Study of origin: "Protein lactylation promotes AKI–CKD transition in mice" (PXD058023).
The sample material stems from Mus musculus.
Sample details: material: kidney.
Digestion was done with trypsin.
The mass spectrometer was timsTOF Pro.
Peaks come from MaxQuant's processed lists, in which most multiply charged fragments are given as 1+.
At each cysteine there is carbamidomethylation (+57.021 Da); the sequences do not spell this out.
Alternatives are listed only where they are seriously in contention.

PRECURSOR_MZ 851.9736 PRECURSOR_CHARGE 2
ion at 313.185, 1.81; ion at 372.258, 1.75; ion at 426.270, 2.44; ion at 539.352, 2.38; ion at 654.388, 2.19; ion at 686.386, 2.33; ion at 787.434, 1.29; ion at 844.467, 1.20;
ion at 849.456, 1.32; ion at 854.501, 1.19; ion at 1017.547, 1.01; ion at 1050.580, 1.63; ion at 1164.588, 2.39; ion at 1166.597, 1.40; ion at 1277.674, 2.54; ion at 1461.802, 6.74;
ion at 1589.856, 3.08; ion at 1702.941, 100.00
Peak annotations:
y3+	372.258
y6+	686.386
y7+	849.456
y9+	1164.588
y10+	1277.674
y12+	1461.802
y13+	1589.856
b3+	313.185
b4+	426.270
b5+	539.352
b6+	654.388
b7+	854.501
b8+	1017.547
prec+	1702.941
Top candidate: IQALLDK[Lactyl]YNAEKPK
Reliability: moderate
Observed mass: 1701.933 Da